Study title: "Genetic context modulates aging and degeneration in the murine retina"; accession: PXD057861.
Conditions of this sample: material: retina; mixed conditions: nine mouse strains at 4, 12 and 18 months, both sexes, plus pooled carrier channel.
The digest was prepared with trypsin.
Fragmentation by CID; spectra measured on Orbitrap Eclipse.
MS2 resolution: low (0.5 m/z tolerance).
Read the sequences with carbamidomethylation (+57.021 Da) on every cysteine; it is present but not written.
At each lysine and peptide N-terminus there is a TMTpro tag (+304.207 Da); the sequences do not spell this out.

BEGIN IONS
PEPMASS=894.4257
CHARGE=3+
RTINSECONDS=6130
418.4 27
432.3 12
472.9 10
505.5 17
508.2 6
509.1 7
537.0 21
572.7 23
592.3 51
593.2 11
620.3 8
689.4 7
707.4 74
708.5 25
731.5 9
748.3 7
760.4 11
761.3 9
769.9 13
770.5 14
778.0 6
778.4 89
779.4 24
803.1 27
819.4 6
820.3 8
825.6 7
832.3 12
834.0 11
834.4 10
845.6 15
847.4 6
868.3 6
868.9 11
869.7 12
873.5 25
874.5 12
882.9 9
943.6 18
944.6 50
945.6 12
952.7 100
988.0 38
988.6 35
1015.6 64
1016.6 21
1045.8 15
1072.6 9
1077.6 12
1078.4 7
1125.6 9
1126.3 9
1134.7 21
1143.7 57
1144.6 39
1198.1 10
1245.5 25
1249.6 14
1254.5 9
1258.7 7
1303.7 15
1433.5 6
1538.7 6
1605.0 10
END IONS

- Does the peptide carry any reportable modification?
  None to report.

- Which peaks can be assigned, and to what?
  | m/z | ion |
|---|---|
| 952.7 | b15²⁺ |
| 778.4 | y7 |
| 707.4 | y6 |
| 1015.6 | b7 |
| 1143.7 | b9 |
| 592.3 | y5 |
| 944.6 | b6 |
| 1144.6 | b9 iso1 |
| 988.0 | b16²⁺ |
| 418.4 | b1 |
| 803.1 | b13²⁺ |
| 873.5 | y8-H2O |
| 708.5 | y6 iso1 |
| 779.4 | y7 iso1 |
| 537.0 | b8²⁺ |
| 1016.6 | b7 iso1 |
| 1134.7 | y10 |
| 943.6 | b15-H2O²⁺ |
| 505.5 | b2 |
| 1045.8 | b17²⁺ |
| 1303.7 | b10 |
| 845.6 | b5 |
| 1249.6 | y11 |
| 769.9 | y13²⁺ |
| 945.6 | b6 iso1 |
| 432.3 | y4 |
| 1077.6 | y9 |
| 869.7 | y16²⁺ |
| 593.2 | y5 iso1 |
| 834.0 | y15²⁺ |
| 1125.6 | b18²⁺ |
| 1254.5 | b21²⁺ |
| 1072.6 | b8 |
| 731.5 | b4 |
| 1078.4 | y9 iso1 |
| 689.4 | y6-H2O |
| 1538.7 | y13 |

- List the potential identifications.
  {"LSPENVAGACEDGWLADCGSLR": "confident"}

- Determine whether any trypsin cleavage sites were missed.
  It has none.

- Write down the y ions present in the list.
  y4, y5, y6, y7, y9, y10, y11, y13, y15 and y16.